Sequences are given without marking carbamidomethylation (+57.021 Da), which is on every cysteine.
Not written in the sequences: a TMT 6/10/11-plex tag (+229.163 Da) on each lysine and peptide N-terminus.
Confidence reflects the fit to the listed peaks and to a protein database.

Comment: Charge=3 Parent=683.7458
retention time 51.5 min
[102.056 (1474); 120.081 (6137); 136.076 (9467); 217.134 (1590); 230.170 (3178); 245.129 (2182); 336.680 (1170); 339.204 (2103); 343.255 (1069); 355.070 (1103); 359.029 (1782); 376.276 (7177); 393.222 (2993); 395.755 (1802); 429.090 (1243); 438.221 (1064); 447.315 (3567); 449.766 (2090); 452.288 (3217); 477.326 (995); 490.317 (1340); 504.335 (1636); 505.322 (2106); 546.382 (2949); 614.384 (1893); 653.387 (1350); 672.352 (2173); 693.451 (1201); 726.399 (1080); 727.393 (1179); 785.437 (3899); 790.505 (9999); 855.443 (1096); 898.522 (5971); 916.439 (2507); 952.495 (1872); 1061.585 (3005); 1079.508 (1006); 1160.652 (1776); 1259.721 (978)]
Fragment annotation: 376.28 y1 +K, 447.32 y2 +A, 546.38 y3 +V, 693.45 y4 +F, 790.51 y5 +P, 395.76 y5²⁺, 672.35 b4, 785.44 b5 +L, 898.52 b6 +L, 1061.59 b7 +Y, 1160.65 b8 +V, 1259.72 b9 +V, 217.13 int. PF-CO, 245.13 int. PF, 102.06 immonium E, 120.08 immonium F, 136.08 immonium Y, 230.17 cleaved tag
Putative peptide: GQQELLYVVPFVAK, 99%
PTMs: only the fixed ones
Molecular formula: C92[13C]8H159N19[15N]2O24
Matched intensity: 66%
From protein: CCR4-NOT transcription complex, subunit 1 (Cnot1, G3V7M0)
Order taken from the database: G1-E4

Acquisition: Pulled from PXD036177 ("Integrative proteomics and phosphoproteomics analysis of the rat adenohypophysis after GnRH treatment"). The sample material stems from Rattus norvegicus. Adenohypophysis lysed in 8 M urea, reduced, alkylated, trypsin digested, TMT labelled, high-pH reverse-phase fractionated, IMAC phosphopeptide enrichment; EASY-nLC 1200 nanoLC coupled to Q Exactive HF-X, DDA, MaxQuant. Experimental condition: material: adenohypophysis; multiplexed conditions: negative control and GnRH (gonadorelin) treated. Proteolysis was carried out with trypsin. Fragmentation = HCD.